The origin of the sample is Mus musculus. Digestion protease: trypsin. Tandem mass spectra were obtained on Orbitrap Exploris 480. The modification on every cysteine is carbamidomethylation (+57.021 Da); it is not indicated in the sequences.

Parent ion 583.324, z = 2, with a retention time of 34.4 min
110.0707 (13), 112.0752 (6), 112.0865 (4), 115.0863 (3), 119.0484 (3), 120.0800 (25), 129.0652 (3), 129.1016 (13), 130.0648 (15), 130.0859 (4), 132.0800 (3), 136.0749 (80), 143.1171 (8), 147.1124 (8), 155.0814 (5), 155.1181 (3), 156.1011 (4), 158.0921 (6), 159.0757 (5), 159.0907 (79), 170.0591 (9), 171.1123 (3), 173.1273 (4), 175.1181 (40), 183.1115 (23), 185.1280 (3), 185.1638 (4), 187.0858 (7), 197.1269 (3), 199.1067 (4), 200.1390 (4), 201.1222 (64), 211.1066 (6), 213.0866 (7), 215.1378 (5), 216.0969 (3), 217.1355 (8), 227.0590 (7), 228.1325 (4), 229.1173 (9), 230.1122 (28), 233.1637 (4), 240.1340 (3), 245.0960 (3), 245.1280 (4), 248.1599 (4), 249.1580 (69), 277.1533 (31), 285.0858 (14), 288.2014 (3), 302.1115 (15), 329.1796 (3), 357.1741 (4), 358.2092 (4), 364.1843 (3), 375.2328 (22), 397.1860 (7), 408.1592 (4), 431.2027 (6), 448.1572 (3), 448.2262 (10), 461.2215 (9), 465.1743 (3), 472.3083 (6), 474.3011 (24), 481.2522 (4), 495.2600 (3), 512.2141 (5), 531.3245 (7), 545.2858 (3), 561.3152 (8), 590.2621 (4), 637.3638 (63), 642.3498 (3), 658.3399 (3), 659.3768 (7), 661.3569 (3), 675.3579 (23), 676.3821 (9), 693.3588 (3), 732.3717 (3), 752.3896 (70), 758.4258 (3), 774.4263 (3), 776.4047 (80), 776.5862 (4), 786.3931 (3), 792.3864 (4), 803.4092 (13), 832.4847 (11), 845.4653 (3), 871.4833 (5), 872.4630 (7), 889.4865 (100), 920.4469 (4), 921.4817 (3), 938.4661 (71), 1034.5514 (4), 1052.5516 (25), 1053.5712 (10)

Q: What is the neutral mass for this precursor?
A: 1164.633 Da, calculated as (m/z − 1.00728) × 2.

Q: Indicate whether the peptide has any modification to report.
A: No, nothing to report.

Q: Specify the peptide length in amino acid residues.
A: Its length is 9 residues.

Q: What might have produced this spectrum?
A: {"IYLTNLCLR": "firm, 99%"}

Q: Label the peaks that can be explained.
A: 175.1181 y_1 +R, 288.2014 y_2 +L, 561.3152 y_4 +LC, 675.3579 y_5 +N, 776.4047 y_6 +T, 889.4865 y_7 +L, 1052.5516 y_8 +Y, 277.1533 b_2 +IY, 158.0921 y_1-NH3, 431.2027 y_3-NH3, 871.4833 y_7-H2O, 872.4630 y_7-NH3, 249.1580 a_2, 329.1796 int LTN, 112.0865 immonium R-NH3, 136.0749 immonium Y
Apparently also in the isolation window: EVWDYVTVR, charge 2, m/z 583.80; its peaks: 229.1173 b_2, 375.2328 y_3, 474.3011 y_4, 637.3638 y_5, 752.3896 y_6, 938.4661 y_7